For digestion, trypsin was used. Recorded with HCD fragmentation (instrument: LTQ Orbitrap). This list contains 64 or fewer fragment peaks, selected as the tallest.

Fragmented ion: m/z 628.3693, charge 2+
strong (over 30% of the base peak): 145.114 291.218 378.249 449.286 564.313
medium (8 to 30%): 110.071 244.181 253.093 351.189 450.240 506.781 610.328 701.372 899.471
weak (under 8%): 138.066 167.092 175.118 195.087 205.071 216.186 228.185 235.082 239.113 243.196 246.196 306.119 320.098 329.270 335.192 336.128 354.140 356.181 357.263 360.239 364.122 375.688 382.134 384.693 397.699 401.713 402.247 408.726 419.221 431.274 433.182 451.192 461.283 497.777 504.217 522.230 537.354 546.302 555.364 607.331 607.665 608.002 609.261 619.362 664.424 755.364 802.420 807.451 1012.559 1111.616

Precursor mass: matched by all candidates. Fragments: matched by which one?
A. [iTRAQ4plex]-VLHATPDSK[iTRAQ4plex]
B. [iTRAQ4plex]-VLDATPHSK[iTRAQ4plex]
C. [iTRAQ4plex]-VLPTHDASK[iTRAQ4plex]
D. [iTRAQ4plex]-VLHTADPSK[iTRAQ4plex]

Option C.

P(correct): 99%
Fragment matches: 291.218: y1 +K[iTRAQ4plex] | 378.249: y2 +S | 449.286: y3 +A | 564.313: y4 +D | 701.372: y5 +H | 351.189: y5++ | 802.420: y6 +T | 401.713: y6++ | 899.471: y7 +P | 450.240: y7++ | 1012.559: y8 +L | 506.781: y8++ | 244.181: b1 +[iTRAQ4plex]-V | 357.263: b2 +L | 555.364: b4 +PT | 807.451: b6 +HD | 360.239: y2-H2O | 431.274: y3-H2O | 546.302: y4-H2O | 497.777: y8-H2O++ | 537.354: b4-H2O | 216.186: a1 | 329.270: a2 | 619.362: precursor-H2O++ | 239.113: internal-TH | 253.093: internal-HD | 354.140: internal-THD | 451.192: internal-PTHD | 522.230: internal-PTHDA | 609.261: internal-PTHDAS | 110.071: Imm-H